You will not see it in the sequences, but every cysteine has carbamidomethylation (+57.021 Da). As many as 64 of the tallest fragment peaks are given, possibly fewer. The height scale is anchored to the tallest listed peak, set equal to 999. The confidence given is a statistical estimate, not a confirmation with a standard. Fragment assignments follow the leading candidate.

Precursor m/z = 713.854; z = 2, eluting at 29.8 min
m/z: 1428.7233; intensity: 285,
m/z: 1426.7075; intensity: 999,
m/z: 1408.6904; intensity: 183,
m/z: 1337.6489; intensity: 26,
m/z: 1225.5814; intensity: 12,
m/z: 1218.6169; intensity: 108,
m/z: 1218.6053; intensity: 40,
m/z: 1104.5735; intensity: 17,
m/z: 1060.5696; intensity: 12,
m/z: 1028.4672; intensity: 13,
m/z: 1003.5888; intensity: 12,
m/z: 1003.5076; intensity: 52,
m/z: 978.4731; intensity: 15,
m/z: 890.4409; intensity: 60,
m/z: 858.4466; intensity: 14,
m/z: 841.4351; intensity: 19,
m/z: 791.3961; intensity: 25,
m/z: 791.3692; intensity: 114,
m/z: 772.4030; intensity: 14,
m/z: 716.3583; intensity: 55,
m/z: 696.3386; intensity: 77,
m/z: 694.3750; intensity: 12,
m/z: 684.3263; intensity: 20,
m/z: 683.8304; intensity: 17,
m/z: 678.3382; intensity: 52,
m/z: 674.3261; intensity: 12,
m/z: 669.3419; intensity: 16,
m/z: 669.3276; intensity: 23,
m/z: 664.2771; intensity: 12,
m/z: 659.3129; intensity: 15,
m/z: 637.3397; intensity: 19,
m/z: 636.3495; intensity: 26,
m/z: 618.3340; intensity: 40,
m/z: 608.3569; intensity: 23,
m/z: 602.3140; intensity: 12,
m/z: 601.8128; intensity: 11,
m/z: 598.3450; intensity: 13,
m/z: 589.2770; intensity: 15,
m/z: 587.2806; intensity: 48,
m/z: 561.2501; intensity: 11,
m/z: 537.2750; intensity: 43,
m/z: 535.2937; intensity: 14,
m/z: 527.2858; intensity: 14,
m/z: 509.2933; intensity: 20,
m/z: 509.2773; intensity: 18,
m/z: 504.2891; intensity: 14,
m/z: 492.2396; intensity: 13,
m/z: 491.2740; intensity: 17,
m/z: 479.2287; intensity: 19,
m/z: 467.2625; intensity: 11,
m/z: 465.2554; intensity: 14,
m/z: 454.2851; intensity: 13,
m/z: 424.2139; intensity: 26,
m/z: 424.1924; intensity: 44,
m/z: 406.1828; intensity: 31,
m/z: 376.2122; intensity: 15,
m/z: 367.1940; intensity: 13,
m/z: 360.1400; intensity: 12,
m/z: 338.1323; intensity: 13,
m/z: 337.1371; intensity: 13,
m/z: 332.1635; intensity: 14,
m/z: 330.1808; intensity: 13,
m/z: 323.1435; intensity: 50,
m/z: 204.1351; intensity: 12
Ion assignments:
| m/z | ion |
|---|---|
| 204.14 | y2 |
| 323.14 | b3 |
| 367.19 | y3 |
| 406.18 | b4-H2O |
| 424.19 | b4 |
| 424.21 | y4 |
| 537.28 | b5 |
| 587.28 | y5 |
| 618.33 | b6-H2O |
| 636.35 | b6 |
| 669.34 | y12-H2O(2+) |
| 678.34 | y12(2+) |
| 791.37 | y7 |
| 890.44 | y8 |
| 1003.51 | b9 |
| 1104.57 | y10 |
| 1218.62 | y11 |
| 1337.65 | y12-H2O |
| 1426.71 | precursor |
Peptide call: AHNTLVGFYGYGK
Reliability: secure, 99%
PTMs: none | Elemental formula: C67H95N17O18 | Monoisotopic mass: 1425.7041 Da | Share of listed intensity explained: 59% | Bond coverage: 10 of 12 | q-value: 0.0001 | Source protein: TonB-dependent receptor (CCNA_03227, A0A0H3CB54) | Position in protein: 476-488 | Species: Caulobacter vibrioides | Precursor neutral mass: 1425.693 Da

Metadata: The sample was sourced from Caulobacter vibrioides NA1000. Sample details: strain: NA1000; medium: PYE. enzyme=trypsin. Spectrometer: timsTOF Pro.